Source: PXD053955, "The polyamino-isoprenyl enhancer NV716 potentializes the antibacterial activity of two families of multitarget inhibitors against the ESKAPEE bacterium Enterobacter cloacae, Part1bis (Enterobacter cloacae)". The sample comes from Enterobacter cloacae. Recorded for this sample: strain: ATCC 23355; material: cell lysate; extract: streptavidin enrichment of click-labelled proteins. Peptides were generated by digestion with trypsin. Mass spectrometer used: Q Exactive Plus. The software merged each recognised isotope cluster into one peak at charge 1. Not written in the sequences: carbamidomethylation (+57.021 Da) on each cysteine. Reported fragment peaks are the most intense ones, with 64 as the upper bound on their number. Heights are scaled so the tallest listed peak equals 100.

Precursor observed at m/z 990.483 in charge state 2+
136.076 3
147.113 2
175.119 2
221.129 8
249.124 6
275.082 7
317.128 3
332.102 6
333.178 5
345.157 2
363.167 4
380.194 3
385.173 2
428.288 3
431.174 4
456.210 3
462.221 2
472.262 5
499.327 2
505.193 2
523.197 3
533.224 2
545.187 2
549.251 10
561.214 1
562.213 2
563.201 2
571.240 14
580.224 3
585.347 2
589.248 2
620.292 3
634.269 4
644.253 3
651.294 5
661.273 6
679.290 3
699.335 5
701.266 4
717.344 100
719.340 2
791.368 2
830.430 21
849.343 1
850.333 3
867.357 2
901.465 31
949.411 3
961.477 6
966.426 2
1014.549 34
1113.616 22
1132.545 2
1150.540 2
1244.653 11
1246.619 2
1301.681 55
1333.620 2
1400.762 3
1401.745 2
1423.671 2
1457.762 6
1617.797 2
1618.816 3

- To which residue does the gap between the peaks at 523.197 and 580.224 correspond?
  Spacing 57.027 -> glycine (G), residue mass 57.021.

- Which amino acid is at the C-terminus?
  K, that is, lysine.

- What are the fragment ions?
  y1	147.113
a2	221.129
b2	249.124
internal NC	275.082
internal CGV	317.128
internal NCG	332.102
y3	333.178
b3-18	345.157
b3	363.167
internal PASE	385.173
internal NCGV	431.174
internal PASEA	456.210
y4	462.221
b4-18	505.193
b4	523.197
y5	549.251
b5-18	562.213
b5-17	563.201
internal PASEAD	571.240
b5	580.224
y6	620.292
a6	651.294
b6-18	661.273
b6	679.290
y7-18	699.335
y7	717.344
y8	830.430
b8-18	849.343
b8-17	850.333
b8	867.357
y9	901.465
b9	966.426
y10	1014.549
y11	1113.616
b11-18	1132.545
b11	1150.540
y12	1244.653
b12-17	1246.619
y13	1301.681
y14	1400.762
y15	1457.762
y16	1617.797

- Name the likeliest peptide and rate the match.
  TFNCGVGMVIALPASEADK
Certainty: 0.99
Alternative assignments: n/a

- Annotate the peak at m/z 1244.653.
  m/z 1244.653, ion y12, the last 12 residues (MVIALPASEADK), charge 1+.

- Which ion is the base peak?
  m/z 717.344 corresponds to y7, i.e. the last 7 residues (PASEADK), charge 1+.